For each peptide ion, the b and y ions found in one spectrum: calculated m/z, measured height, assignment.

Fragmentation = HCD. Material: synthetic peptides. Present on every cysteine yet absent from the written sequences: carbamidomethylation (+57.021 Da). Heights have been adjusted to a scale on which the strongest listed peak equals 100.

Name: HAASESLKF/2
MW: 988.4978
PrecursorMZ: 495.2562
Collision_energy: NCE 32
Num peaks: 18
166.086 41 y(1)
209.103 100 b(2)
280.140 19 b(3)
292.127 3 b(6)++
294.181 72 y(2)
367.172 12 b(4)
391.208 2 y(7)++
407.265 7 y(3)
412.717 4 b(8)++
494.297 8 y(4)
496.215 35 b(5)
583.247 86 b(6)
623.340 2 y(5)
696.331 76 b(7)
710.372 7 y(6)
781.409 31 y(7)
824.426 5 b(8)
852.446 30 y(8)

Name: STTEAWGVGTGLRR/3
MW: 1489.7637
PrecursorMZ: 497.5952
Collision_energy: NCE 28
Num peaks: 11
175.119 3 y(1)
189.087 11 b(2)
330.201 2 y(6)++
379.735 1 y(7)++
408.246 16 y(8)++
501.286 34 y(9)++
536.804 55 y(10)++
601.325 45 y(11)++
651.849 100 y(12)++
659.395 1 y(6)
702.373 5 y(13)++

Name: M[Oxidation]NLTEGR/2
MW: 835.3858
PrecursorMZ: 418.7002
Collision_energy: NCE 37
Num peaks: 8
175.119 82 y(1)
232.140 79 y(2)
262.086 21 b(2)
361.183 42 y(3)
375.170 3 b(3)
462.231 100 y(4)
575.315 40 y(5)
689.358 21 y(6)

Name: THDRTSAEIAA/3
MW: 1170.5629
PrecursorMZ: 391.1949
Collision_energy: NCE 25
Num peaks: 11
161.092 11 y(2)
239.114 4 b(2)
349.664 2 b(6)++
385.183 8 b(7)++
449.704 100 b(8)++
506.246 24 b(9)++
541.765 2 b(10)++
611.290 6 b(5)
769.359 4 b(7)
898.401 50 b(8)
1011.485 4 b(9)

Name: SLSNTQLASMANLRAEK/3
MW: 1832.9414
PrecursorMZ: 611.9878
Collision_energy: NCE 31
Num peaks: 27
147.113 6 y(1)
201.123 33 b(2)
276.155 1 y(2)
288.155 5 b(3)
347.193 2 y(3)
365.714 1 y(6)++
401.233 1 y(7)++
402.198 1 b(4)
466.753 2 y(8)++
510.269 10 y(9)++
545.787 14 y(10)++
602.329 19 y(11)++
616.378 3 y(5)
666.359 15 y(12)++
716.882 23 y(13)++
730.421 9 y(6)
744.385 2 b(14)++
744.389 2 b(7)
773.904 15 y(14)++
779.904 1 b(15)++
801.458 13 y(7)
817.420 100 y(15)++
932.498 8 y(8)
1019.530 20 y(9)
1090.567 24 y(10)
1203.651 11 y(11)
1331.710 2 y(12)